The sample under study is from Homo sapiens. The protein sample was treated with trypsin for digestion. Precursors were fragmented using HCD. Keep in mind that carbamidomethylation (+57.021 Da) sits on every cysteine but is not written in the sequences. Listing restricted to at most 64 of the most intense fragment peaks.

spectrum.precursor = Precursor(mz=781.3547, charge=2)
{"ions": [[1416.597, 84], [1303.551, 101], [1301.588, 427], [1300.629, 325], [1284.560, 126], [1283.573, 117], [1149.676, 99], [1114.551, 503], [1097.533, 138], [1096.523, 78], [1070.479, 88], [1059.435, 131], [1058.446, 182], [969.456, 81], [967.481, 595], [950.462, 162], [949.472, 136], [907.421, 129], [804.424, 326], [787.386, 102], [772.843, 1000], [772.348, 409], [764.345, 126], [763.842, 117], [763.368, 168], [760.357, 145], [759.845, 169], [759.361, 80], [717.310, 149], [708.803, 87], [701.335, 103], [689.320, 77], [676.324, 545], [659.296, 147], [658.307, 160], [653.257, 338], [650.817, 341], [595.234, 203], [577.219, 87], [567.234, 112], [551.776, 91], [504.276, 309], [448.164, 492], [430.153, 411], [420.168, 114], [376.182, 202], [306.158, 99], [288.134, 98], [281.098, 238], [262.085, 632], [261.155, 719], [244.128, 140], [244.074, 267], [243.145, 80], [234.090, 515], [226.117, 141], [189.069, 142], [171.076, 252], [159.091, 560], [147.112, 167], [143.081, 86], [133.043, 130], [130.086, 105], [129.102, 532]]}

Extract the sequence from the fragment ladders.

The precursor m/z of 781.3547 at charge 2+ translates to a neutral mass of 1560.695 Da.

The y series goes from the C-terminus, and its starting value is water plus a proton (19.018):
y1 147.112: +128.094 = K
y2 261.155: +114.043 = N
y3 376.182: +115.027 = D
y4 504.276: +128.094 = K
y6 676.324: +172.048 = possibly D + G
y7 804.424: +128.100 = K
y8 967.481: +163.057 = Y
y9 1114.551: +147.070 = F
y10 1300.629: +186.078 = W
Whole peptide (MH+) minus the last y ion: 261.07 = possibly C(+57.02) + T, or M(+15.99) + N

b series, read from the N-terminus, starting from a proton (1.007):
b2 262.085: +261.078 = possibly C(+57.02) + T, or M(+15.99) + N
b3 448.164: +186.079 = W
b4 595.234: +147.070 = F
b? 1058.446: +463.212 = an unresolved gap

Together the steps give [261.078]WFYK[172.048]KDNK, with each open stretch written as its mass.

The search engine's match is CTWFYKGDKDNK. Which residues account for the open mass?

Gap 261.078 -> C(cam)T (261.078)
Gap 172.048 -> GD (172.048)
Whole peptide: calculated 1560.703 Da, measured 1560.695.

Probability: 99%
Peaks accounted for:
772.84	precursor-NH3++
261.16	y2
262.09	b2
967.48	y8
159.09	immonium W
676.32	y6
129.10	y1-H2O
234.09	a2
1114.55	y9
448.16	b3
430.15	b3-H2O
772.35	precursor-H2O++
650.82	y10++
804.42	y7
1300.63	y10
504.28	y4
244.07	b2-H2O
595.23	b4
376.18	y3
1058.45	b8
147.11	y1
950.46	y8-NH3
659.30	y6-NH3
244.13	y2-NH3
1097.53	y9-NH3
949.47	y8-H2O
133.04	a1
420.17	a3
567.23	a4
130.09	y1-NH3
701.34	y11++
787.39	y7-NH3
288.13	int TW
577.22	b4-H2O
243.15	y2-H2O